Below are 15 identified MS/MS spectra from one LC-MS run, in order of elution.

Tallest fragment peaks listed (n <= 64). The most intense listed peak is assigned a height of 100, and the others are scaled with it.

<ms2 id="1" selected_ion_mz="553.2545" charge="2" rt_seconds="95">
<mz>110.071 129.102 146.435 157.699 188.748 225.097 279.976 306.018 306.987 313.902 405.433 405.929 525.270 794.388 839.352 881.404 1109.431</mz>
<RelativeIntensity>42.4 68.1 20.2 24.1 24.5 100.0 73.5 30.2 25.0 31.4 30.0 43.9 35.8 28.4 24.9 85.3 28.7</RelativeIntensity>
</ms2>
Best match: SHSDNDRFK
Certainty: strong, 90%
Mods: none; Precursor error: -0.4 ppm; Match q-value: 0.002; Organism: Homo sapiens; Order not fixed by the main ion series: S1-H2, D4-K9
Interpreted peaks: y6 at 794.388, y7 at 881.404, b2 at 225.097, y1-H2O at 129.102, immonium H at 110.071

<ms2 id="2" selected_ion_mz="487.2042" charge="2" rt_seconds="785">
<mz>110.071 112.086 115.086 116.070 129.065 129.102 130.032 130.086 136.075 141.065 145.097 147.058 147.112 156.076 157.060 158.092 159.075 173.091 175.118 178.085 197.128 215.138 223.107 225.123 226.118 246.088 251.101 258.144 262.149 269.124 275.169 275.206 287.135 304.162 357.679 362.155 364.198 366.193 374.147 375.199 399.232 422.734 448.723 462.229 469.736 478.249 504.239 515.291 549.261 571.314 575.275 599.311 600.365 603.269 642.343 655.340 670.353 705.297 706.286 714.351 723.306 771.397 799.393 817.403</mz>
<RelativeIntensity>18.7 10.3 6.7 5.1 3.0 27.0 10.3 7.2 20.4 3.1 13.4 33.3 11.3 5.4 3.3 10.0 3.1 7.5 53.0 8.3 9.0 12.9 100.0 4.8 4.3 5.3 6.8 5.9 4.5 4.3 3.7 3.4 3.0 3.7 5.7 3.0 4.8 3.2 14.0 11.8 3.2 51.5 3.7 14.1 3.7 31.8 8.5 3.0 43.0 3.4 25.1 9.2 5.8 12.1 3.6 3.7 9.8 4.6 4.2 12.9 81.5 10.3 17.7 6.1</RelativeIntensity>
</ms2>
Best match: SYC[+71.0371]SGTER
Certainty: strong, 90%
Organism: Homo sapiens
Interpreted peaks: y1 at 175.118, y2 at 304.162, y4 at 462.229, y5 at 549.261, y6 at 723.306, y6^2 at 362.155, b2 at 251.101, y1-NH3 at 158.092, y2-NH3 at 287.135, y6-H2O at 705.297, y6-NH3 at 706.286, a2 at 223.107, internal GT-H2O at 141.065, internal GT at 159.075, immonium R-NH3 at 112.086, immonium Y at 136.075

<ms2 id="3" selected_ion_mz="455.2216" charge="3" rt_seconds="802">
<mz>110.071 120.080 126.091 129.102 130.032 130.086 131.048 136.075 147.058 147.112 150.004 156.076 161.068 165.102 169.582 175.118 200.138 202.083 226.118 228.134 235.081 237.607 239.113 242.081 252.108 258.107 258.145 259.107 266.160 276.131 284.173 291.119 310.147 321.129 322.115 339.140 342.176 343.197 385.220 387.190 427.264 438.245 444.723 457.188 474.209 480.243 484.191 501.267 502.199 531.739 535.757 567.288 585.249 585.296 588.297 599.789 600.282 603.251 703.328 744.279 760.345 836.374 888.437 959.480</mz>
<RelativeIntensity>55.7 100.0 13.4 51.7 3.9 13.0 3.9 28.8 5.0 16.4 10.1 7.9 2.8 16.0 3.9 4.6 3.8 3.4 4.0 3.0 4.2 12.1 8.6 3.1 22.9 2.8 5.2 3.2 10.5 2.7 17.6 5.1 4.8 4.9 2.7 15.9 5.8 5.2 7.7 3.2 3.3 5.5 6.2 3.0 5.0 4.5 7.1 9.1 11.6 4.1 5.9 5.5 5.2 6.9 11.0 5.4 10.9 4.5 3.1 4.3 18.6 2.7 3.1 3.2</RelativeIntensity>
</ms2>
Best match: FQEAKGDSPQEK
Certainty: very strong, 99%
Mods: none; Precursor error: +1.0 ppm; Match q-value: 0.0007; Organism: Homo sapiens; Order not fixed by the main ion series: F1-Q2, P9-E11
Interpreted peaks: y1 at 147.112, y4 at 501.267, y5 at 588.297, y6 at 703.328, y7 at 760.345, y8 at 888.437, y8^2 at 444.723, y9 at 959.480, y9^2 at 480.243, b2 at 276.131, y1-H2O at 129.102, y1-NH3 at 130.086, y2-H2O at 258.145, y3-NH3 at 387.190, y11-H2O^2 at 599.789, b2-NH3 at 259.107, b10-H2O^2 at 535.757, immonium F at 120.080

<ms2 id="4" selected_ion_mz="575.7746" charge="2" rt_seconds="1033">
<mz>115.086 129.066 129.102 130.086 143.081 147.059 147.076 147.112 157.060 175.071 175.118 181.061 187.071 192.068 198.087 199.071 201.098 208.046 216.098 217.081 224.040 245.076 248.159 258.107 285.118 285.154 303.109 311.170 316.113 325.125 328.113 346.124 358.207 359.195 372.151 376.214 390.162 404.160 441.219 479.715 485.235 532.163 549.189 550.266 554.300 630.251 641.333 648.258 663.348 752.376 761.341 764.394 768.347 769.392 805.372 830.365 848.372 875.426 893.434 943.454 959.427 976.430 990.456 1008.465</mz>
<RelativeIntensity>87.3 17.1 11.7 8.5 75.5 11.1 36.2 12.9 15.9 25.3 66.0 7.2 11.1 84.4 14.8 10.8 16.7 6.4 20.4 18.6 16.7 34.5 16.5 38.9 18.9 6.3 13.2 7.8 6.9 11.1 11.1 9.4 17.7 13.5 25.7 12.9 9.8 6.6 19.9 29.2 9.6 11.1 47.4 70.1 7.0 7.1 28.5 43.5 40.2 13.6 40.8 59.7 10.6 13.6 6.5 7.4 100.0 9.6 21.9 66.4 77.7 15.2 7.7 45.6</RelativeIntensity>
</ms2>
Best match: AADETLC[+71.0371]QTK
Certainty: strong, 90%
Organism: Homo sapiens
Interpreted peaks: y1 at 147.112, y2 at 248.159, y3 at 376.214, y4 at 550.266, y5 at 663.348, y6 at 764.394, y7 at 893.434, y8 at 1008.465, b2 at 143.081, b3 at 258.107, y1-H2O at 129.102, y1-NH3 at 130.086, y3-H2O at 358.207, y3-NH3 at 359.195, y7-H2O at 875.426, y8-H2O at 990.456, a2 at 115.086, internal ADE at 316.113, internal DET-H2O at 328.113, internal DET at 346.124, internal C[+71.0371]QT at 404.160

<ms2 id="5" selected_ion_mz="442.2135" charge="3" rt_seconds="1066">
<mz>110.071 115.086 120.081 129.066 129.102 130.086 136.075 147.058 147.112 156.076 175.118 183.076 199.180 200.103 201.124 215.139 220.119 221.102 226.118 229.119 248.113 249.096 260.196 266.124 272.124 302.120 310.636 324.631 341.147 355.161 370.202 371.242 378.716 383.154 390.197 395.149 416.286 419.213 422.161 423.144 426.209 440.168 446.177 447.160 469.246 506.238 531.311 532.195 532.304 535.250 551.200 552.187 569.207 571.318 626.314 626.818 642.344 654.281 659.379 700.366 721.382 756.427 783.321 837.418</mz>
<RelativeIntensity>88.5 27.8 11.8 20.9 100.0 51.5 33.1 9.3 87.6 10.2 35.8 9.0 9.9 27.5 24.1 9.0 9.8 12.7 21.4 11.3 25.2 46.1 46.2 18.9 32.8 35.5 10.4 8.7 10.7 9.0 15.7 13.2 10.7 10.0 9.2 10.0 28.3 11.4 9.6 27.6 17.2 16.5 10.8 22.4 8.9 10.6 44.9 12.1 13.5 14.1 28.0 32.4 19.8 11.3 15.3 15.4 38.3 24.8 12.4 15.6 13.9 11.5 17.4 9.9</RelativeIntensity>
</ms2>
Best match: QHC[+71.0371]EPQDGVIK
Certainty: strong, 90%
Organism: Homo sapiens
Interpreted peaks: y1 at 147.112, y2 at 260.196, y4 at 416.286, y5 at 531.311, y6 at 659.379, y7 at 756.427, y7^2 at 378.716, b2 at 266.124, b3 at 440.168, b4 at 569.207, y1-H2O at 129.102, y1-NH3 at 130.086, y6-NH3 at 642.344, y7-NH3^2 at 370.202, b2-H2O at 248.113, b2-NH3 at 249.096, b3-H2O at 422.161, b3-NH3 at 423.144, b4-H2O at 551.200, b4-NH3 at 552.187, b5-H2O^2 at 324.631, b7-H2O^2 at 446.177, internal PQ at 226.118, internal DGV at 272.124, internal PQD at 341.147, internal EPQ at 355.161, immonium H at 110.071

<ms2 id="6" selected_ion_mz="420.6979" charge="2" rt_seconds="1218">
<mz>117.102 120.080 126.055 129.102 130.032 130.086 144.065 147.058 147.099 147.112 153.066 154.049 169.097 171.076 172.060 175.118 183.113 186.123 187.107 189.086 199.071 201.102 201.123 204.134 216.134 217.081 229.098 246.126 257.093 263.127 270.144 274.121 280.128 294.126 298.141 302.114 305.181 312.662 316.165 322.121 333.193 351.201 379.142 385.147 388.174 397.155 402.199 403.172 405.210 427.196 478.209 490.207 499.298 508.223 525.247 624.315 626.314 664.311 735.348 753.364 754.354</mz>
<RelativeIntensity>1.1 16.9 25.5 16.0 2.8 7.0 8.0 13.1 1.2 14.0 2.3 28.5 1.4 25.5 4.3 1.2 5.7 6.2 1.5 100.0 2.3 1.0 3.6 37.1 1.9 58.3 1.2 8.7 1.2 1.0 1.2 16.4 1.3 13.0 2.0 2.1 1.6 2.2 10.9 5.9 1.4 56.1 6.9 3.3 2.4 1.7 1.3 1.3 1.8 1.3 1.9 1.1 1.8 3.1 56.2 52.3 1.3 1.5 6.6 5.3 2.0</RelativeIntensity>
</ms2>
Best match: SEVC[+71.0371]FGK
Certainty: strong, 90%
Organism: Homo sapiens
Interpreted peaks: y1 at 147.112, y2 at 204.134, y3 at 351.201, y4 at 525.247, y4^2 at 263.127, y5 at 624.315, y5^2 at 312.662, y6 at 753.364, b2 at 217.081, y1-H2O at 129.102, y1-NH3 at 130.086, y2-H2O at 186.123, y2-NH3 at 187.107, y3-H2O at 333.193, y4-NH3 at 508.223, y6-H2O at 735.348, b2-H2O at 199.071, b3-H2O at 298.141, a2 at 189.086, internal VC[+71.0371]-CO at 246.126, internal VC[+71.0371] at 274.121, internal C[+71.0371]F-CO at 294.126, internal C[+71.0371]F at 322.121, internal C[+71.0371]FG at 379.142, internal VC[+71.0371]FG at 478.209, immonium F at 120.080

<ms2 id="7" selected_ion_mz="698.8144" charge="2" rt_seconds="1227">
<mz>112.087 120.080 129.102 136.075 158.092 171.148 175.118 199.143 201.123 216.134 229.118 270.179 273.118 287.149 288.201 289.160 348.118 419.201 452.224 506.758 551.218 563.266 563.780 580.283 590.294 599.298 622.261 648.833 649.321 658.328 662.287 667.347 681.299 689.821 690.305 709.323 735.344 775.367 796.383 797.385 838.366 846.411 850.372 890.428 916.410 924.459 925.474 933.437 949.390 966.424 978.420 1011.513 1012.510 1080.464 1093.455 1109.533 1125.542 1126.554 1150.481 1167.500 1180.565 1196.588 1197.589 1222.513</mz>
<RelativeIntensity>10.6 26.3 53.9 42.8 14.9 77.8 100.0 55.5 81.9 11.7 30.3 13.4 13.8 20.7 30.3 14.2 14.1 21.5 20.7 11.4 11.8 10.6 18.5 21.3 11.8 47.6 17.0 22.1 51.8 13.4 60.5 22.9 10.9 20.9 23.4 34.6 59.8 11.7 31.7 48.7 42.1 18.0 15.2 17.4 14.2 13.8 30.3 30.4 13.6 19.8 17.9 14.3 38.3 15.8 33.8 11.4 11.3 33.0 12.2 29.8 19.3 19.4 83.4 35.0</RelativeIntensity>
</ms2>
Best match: FRDQDLASC[+71.0371]DR
Certainty: strong, 90%
Organism: Homo sapiens
Interpreted peaks: y1 at 175.118, y4 at 551.218, y5 at 622.261, y6 at 735.344, y7 at 850.372, y8 at 978.420, y9 at 1093.455, b3 at 419.201, b5 at 662.287, b6 at 775.367, b7 at 846.411, b8 at 933.437, b10 at 1222.513, y1-NH3 at 158.092, y2-NH3 at 273.118, b2-NH3 at 287.149, b8-NH3 at 916.410, p-H2O^2 at 689.821, p-NH3^2 at 690.305, immonium R-NH3 at 112.087, immonium F at 120.080
Another precursor seems to contribute: VVANSKESYELR [z=2] - b2 at 199.143, b3 at 270.179, y2 at 288.201, y6 at 796.383, y8 at 1011.513, y9 at 1125.542, y10 at 1196.588

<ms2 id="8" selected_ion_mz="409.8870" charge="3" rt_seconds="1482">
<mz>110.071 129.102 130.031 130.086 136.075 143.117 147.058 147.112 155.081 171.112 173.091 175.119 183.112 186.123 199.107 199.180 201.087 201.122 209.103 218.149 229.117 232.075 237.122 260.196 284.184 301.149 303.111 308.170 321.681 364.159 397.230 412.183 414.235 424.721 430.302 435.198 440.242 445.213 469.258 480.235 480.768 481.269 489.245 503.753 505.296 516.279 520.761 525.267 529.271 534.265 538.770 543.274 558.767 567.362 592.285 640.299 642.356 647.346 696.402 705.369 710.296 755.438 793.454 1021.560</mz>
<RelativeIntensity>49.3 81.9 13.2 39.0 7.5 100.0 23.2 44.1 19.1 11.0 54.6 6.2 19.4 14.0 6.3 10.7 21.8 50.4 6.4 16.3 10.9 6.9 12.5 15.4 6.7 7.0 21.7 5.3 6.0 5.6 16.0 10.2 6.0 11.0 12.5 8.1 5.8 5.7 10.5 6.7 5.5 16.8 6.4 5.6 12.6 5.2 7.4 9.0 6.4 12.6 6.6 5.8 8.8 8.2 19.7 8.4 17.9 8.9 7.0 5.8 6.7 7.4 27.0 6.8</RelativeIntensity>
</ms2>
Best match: GLC[+71.0371]GAIHSSIAK
Certainty: strong, 90%
Organism: Homo sapiens
Interpreted peaks: y1 at 147.112, y2 at 218.149, y5 at 505.296, y6 at 642.356, y6^2 at 321.681, y7 at 755.438, y10^2 at 529.271, b2 at 171.112, y1-H2O at 129.102, y1-NH3 at 130.086, y2-NH3 at 201.122, y10-NH3^2 at 520.761, a2 at 143.117, internal C[+71.0371]GA at 303.111, immonium H at 110.071

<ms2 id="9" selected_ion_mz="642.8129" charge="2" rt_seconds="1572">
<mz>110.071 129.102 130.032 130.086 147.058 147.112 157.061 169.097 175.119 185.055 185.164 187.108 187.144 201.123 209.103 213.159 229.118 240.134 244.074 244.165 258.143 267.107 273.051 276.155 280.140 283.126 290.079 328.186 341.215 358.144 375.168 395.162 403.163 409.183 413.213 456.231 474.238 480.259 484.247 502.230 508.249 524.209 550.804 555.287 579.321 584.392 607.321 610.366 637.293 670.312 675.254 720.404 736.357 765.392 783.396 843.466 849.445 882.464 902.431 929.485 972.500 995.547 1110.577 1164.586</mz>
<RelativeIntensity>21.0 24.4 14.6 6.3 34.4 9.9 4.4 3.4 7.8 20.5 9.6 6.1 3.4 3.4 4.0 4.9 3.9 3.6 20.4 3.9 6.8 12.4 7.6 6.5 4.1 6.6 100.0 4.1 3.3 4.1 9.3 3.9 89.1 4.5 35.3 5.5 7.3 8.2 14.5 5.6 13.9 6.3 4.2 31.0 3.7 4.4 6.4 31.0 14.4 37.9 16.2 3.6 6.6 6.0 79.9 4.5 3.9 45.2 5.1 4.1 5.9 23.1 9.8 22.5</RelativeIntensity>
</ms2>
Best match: C[+71.0371]DLVLDAAHEK
Certainty: strong, 90%
Organism: Homo sapiens
Interpreted peaks: y1 at 147.112, y2 at 276.155, y3 at 413.213, y4 at 484.247, y5 at 555.287, y6 at 670.312, y7 at 783.396, y8 at 882.464, y9 at 995.547, y10 at 1110.577, b2 at 290.079, b3 at 403.163, b4 at 502.230, y1-H2O at 129.102, y1-NH3 at 130.086, y2-H2O at 258.143, y7-H2O at 765.392, a1 at 147.058, a3 at 375.168, a4 at 474.238, internal LV-CO at 185.164, internal DL-CO at 201.123, internal AH at 209.103, internal LV at 213.159, internal DL at 229.118, internal HE at 267.107, internal AAH at 280.140, internal DLV at 328.186, internal AAHE at 409.183, immonium H at 110.071

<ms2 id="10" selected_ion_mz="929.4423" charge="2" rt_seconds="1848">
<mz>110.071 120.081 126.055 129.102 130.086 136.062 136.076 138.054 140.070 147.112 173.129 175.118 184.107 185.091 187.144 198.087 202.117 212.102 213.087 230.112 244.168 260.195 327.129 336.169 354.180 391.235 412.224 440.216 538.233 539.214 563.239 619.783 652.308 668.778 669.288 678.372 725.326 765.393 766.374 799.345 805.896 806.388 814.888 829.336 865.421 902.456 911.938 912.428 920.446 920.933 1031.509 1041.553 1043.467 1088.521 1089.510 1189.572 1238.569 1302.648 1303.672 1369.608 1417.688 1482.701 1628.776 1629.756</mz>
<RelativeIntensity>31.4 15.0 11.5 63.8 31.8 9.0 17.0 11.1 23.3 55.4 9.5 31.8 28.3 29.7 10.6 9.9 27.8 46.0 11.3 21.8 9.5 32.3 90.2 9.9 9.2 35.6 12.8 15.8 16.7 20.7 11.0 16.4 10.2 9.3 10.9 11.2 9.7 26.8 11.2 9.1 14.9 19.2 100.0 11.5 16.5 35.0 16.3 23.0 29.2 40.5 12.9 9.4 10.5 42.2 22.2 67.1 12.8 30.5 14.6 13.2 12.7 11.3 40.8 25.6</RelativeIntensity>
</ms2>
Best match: QTPNDLTGEHSC[+71.0371]IMLK
Certainty: strong, 90%
Organism: Homo sapiens
Interpreted peaks: y1 at 147.112, y2 at 260.195, y3 at 391.235, y5 at 678.372, y6 at 765.393, y7 at 902.456, y8 at 1031.509, y9 at 1088.521, y10 at 1189.572, y11 at 1302.648, y12 at 1417.688, y13^2 at 766.374, y14 at 1628.776, y14^2 at 814.888, y15^2 at 865.421, b2 at 230.112, y1-H2O at 129.102, y1-NH3 at 130.086, y14-H2O^2 at 805.896, y14-NH3^2 at 806.388, b2-H2O at 212.102, b2-NH3 at 213.087, b5-H2O at 538.233, b5-NH3 at 539.214, b12-H2O^2 at 668.778, b12-NH3^2 at 669.288, b13-H2O^2 at 725.326, a2 at 202.117, p-H2O^2 at 920.446, p-NH3^2 at 920.933, internal PND at 327.129, internal PNDL at 440.216, immonium H at 110.071

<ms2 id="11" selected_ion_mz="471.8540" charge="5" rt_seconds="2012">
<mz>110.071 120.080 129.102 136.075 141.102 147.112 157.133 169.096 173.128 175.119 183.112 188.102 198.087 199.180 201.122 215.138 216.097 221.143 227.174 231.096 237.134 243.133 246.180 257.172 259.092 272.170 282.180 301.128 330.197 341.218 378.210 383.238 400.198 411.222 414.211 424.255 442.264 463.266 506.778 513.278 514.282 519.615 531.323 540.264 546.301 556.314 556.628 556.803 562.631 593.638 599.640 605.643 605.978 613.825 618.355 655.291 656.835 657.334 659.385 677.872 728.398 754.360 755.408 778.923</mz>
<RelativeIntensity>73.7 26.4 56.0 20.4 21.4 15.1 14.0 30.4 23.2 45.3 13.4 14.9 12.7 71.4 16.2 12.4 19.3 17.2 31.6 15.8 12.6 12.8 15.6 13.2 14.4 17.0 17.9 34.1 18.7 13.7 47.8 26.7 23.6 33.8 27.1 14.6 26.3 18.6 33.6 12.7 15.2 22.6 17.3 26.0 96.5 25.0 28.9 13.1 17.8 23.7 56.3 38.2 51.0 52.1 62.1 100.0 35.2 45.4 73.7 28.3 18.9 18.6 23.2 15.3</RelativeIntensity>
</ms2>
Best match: LLNTVEETTKDVSGLHSKLDR
Certainty: very strong, 99%
Mods: none; Precursor error: -4.5 ppm; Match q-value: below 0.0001; Organism: Homo sapiens; Order not fixed by the main ion series: G14-L15, K18-D20
Interpreted peaks: y1 at 175.119, y4 at 531.323, y5 at 618.355, y6 at 755.408, y6^2 at 378.210, y8^2 at 463.266, y9^2 at 506.778, y10^2 at 556.314, y11^2 at 613.825, y12^2 at 677.872, y13^2 at 728.398, y14^2 at 778.923, y14^3 at 519.615, y15^3 at 562.631, y16^3 at 605.643, b2 at 227.174, b3 at 341.218, b4 at 442.264, b4-H2O at 424.255, a2 at 199.180, immonium H at 110.071, y16^3 M+1 at 605.978

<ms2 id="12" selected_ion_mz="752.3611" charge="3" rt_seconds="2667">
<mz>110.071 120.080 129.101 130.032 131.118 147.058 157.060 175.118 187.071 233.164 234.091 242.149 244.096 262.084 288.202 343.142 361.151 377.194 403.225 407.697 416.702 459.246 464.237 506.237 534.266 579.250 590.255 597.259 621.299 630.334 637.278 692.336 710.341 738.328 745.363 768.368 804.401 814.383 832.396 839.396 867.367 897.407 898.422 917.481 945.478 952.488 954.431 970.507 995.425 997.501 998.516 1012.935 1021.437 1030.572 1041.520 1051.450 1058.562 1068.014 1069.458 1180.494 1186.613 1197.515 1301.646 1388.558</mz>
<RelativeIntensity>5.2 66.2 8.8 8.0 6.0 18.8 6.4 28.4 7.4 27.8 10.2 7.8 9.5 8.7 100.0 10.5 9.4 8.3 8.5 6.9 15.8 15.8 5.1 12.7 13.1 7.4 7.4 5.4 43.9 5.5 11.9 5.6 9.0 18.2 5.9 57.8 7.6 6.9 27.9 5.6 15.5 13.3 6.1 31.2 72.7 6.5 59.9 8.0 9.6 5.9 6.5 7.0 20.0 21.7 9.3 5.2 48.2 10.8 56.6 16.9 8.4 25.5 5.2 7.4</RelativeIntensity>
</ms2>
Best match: C[+71.0371]SVIRDSLLQDGEFSMDLR
Certainty: strong, 90%
Organism: Homo sapiens
Interpreted peaks: y1 at 175.118, y2 at 288.202, y3 at 403.225, y4 at 534.266, y5 at 621.299, y6 at 768.368, y7 at 897.407, y8 at 954.431, y9 at 1069.458, y10 at 1197.515, y17^2 at 997.501, b2 at 262.084, b3 at 361.151, b5 at 630.334, b6 at 745.363, b7 at 832.396, b7^2 at 416.702, b8 at 945.478, b9 at 1058.562, b10 at 1186.613, b11 at 1301.646, y9-H2O at 1051.450, y10-NH3 at 1180.494, y10-H2O^2 at 590.255, b3-H2O at 343.142, b7-H2O at 814.383, b7-H2O^2 at 407.697, b8-H2O^2 at 464.237, a1 at 147.058, a2 at 234.091, a7 at 804.401, a8 at 917.481, a9 at 1030.572, internal GE at 187.071, internal LQ at 242.149, immonium F at 120.080

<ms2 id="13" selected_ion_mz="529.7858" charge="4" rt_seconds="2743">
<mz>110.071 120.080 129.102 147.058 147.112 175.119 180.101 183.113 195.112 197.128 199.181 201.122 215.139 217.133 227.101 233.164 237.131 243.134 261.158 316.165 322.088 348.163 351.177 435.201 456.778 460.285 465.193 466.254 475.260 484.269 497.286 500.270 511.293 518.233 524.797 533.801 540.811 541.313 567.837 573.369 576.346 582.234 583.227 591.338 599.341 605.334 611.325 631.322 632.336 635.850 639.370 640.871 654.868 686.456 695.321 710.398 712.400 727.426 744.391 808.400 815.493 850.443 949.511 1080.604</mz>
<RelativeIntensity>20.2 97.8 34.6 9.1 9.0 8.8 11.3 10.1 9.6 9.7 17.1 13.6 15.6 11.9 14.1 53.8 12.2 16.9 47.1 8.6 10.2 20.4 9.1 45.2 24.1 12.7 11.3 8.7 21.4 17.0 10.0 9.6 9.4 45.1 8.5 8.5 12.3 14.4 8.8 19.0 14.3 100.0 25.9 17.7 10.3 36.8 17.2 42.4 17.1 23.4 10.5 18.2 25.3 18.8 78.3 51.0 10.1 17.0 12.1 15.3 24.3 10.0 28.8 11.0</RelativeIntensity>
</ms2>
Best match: FLVHNVKELEVLLM[+15.9949]C[+71.0371]NK
Certainty: strong, 90%
Organism: Homo sapiens
Interpreted peaks: y1 at 147.112, y3 at 435.201, y4 at 582.234, y5 at 695.321, y5^2 at 348.163, y6 at 808.400, b2 at 261.158, b4 at 497.286, b5 at 611.325, b6 at 710.398, b8^2 at 484.269, b9 at 1080.604, b9^2 at 540.811, b10^2 at 605.334, b11^2 at 654.868, y1-H2O at 129.102, y4-CH4SO at 518.233, y5-CH4SO at 631.322, y5-CH4SO^2 at 316.165, y12-H2O^2 at 744.391, b8-H2O at 949.511, b8-H2O^2 at 475.260, a2 at 233.164, internal EL-CO at 215.139, internal VH at 237.131, internal EL at 243.134, internal M[+15.9949]C[+71.0371] at 322.088, internal VHN at 351.177, internal KELE at 500.270, immonium H at 110.071, immonium F at 120.080, b9^2 M+1 at 541.313

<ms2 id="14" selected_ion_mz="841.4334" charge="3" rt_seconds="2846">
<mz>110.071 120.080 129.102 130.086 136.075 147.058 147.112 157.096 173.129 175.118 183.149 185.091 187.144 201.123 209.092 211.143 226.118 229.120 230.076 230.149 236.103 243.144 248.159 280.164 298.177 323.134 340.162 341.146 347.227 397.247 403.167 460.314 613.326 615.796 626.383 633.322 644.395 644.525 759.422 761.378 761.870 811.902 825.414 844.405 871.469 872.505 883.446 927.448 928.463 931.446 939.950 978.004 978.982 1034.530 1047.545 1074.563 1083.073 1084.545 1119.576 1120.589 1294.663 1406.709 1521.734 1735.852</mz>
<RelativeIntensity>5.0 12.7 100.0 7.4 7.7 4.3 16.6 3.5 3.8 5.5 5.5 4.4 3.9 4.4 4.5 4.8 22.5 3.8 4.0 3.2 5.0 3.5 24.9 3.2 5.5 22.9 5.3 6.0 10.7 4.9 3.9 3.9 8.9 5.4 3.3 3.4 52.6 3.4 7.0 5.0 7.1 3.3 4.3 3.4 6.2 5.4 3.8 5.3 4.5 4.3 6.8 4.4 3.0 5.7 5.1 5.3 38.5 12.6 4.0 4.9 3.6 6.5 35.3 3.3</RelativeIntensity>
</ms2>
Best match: DNKPLVERFETFC[+71.0371]LDPSLVTK
Certainty: strong, 90%
Organism: Homo sapiens
Interpreted peaks: y1 at 147.112, y2 at 248.159, y3 at 347.227, y4 at 460.314, y6 at 644.395, y7 at 759.422, y8 at 872.505, y11 at 1294.663, y15^2 at 928.463, y16^2 at 978.004, y17^2 at 1034.530, y18^2 at 1083.073, b2 at 230.076, b15^2 at 939.950, y1-H2O at 129.102, y1-NH3 at 130.086, y2-H2O at 230.149, y6-H2O at 626.383, y18-NH3^2 at 1074.563, b3-H2O at 340.162, b3-NH3 at 341.146, b15-NH3^2 at 931.446, internal PS-CO at 157.096, internal SL-CO at 173.129, internal PL-CO at 183.149, internal PS at 185.091, internal SL at 201.123, internal PL at 211.143, internal VE at 229.120, internal NK at 243.144, internal PSL-H2O at 280.164, internal PSL at 298.177, immonium F at 120.080

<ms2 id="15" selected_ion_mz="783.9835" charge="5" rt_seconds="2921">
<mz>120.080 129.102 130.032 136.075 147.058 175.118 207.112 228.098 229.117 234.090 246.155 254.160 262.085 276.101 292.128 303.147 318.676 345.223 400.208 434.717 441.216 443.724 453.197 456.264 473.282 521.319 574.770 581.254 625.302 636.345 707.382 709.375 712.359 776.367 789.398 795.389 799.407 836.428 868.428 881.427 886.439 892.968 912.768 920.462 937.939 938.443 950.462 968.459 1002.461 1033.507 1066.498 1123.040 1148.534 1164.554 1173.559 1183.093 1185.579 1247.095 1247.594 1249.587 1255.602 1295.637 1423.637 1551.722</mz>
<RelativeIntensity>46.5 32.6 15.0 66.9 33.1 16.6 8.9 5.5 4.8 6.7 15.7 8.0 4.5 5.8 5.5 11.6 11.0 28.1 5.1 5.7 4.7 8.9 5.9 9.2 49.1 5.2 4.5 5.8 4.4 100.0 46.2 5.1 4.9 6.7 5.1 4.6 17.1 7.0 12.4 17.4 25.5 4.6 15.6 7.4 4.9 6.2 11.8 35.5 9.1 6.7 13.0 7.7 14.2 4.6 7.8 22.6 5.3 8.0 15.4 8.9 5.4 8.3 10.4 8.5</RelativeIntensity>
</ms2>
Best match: RPPGLDYSFDTC[+71.0371]KPPEEQLTFKDLVSC[+71.0371]AYQVAR
Certainty: strong, 90%
Organism: Homo sapiens
Interpreted peaks: y1 at 175.118, y2 at 246.155, y3 at 345.223, y4 at 473.282, y6 at 707.382, y7 at 881.427, y7^2 at 441.216, y8 at 968.459, y11 at 1295.637, y14^2 at 836.428, y15^2 at 892.968, y20^2 at 1183.093, b2 at 254.160, b5 at 521.319, b6 at 636.345, b6^2 at 318.676, b7 at 799.407, b7^2 at 400.208, b8 at 886.439, b8^2 at 443.724, b9 at 1033.507, b10 at 1148.534, b10^2 at 574.770, b11 at 1249.587, b12 at 1423.637, b13 at 1551.722, b13^2 at 776.367, b16^2 at 937.939, b17^2 at 1002.461, b18^2 at 1066.498, b19^2 at 1123.040, b20^2 at 1173.559, b21^2 at 1247.095, b23^3 at 912.768, b24^3 at 950.462, b8-H2O at 868.428, b8-H2O^2 at 434.717, b20-H2O^2 at 1164.554, internal LD at 229.117, internal SC[+71.0371]-CO at 234.090, internal SC[+71.0371] at 262.085, internal TC[+71.0371] at 276.101, internal YQ at 292.128, internal C[+71.0371]K at 303.147, internal PPEE at 453.197, internal PPEEQ at 581.254, immonium F at 120.080, immonium Y at 136.075, b16^2 M+1 at 938.443, b21^2 M+1 at 1247.594

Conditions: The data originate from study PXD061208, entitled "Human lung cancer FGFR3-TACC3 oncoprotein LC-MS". The material is from Homo sapiens. The study looks for interaction partners that may mediate oncogenesis driven by the FGFR3-TACC3 fusion in lung cancer. FLAG immunoprecipitates from A549 cells expressing FGFR3 or one of two FGFR3-TACC3 fusion variants (FTS, FTL) were analysed by label-free quantitative proteomics. Sample conditions: strain: A549; material: cell lysate immunoprecipitate; genotype: FGFR3 overexpression; extract: anti-FLAG immunoprecipitation. For digestion, trypsin was used. The fragmentation method was HCD, and the measurements were made on Orbitrap Exploris 480.